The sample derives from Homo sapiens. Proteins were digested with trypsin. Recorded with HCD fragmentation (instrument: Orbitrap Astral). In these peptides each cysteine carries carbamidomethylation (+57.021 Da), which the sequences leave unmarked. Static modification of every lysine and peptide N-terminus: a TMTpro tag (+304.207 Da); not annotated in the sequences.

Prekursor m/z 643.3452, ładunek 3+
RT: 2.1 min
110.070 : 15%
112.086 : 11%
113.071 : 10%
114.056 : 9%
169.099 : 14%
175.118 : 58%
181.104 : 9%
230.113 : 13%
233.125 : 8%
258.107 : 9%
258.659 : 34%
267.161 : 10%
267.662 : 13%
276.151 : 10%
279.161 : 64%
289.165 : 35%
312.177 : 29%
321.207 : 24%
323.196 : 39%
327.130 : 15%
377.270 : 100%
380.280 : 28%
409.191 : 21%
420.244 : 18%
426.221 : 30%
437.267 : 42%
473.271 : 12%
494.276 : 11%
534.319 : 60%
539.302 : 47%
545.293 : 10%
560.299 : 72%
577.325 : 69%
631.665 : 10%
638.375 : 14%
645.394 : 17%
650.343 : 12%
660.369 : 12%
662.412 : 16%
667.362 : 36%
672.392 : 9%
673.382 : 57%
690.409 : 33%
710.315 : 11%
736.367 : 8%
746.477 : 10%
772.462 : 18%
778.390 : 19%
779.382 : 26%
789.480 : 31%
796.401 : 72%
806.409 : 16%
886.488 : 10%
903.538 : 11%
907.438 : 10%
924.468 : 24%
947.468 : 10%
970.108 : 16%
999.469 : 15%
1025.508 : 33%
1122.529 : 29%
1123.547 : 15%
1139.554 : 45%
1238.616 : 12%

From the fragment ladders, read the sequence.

For precursor m/z 643.3452 and charge 3+: neutral mass 1927.014 Da.

The y ladder begins at 19.018 (water plus a proton) and is read from the C-terminus:
y1 175.118: +156.100 = R
y2 312.177: +137.059 = H
y3 426.221: +114.044 = N
y4 539.302: +113.081 = L/I
y5 667.362: +128.060 = Q
y6 796.401: +129.039 = E
y7 924.468: +128.067 = Q
y8 1025.508: +101.040 = T
y9 1139.554: +114.046 = N
y10 1238.616: +99.062 = V
From the last y ion to the intact peptide (MH+): 689.41 = an unresolved gap

Starting from a proton (1.007), the b series reads from the N-terminus:
b1 420.244: +419.237 = D with the terminal +304.21
b2 577.325: +157.081 = R(+0.98)
b3 690.409: +113.084 = L/I
b4 789.480: +99.071 = V

For the matched peptide, DR(cit)IVNTQEQLNHR, the calculated mass is 1927.020 Da. The steps do not tell L from I, so the letters chosen there are not shown by the ladders.

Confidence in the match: 90%
Explained peaks: 110.070 -> immonium H | 112.086 -> immonium R-NH3 | 175.118 -> y1 | 230.113 -> internal TQ | 258.107 -> internal QE | 289.165 -> b2++ | 312.177 -> y2 | 409.191 -> y3-NH3 | 420.244 -> b1 | 426.221 -> y3 | 494.276 -> b6-NH3++ | 539.302 -> y4 | 560.299 -> b2-NH3 | 577.325 -> b2 | 650.343 -> y5-NH3 | 662.412 -> a3 | 667.362 -> y5 | 672.392 -> b3-H2O | 673.382 -> b3-NH3 | 690.409 -> b3 | 772.462 -> b4-NH3 | 778.390 -> y6-H2O | 779.382 -> y6-NH3 | 789.480 -> b4 | 796.401 -> y6 | 886.488 -> b5-NH3 | 907.438 -> y7-NH3 | 924.468 -> y7 | 1025.508 -> y8 | 1122.529 -> y9-NH3 | 1139.554 -> y9 | 1238.616 -> y10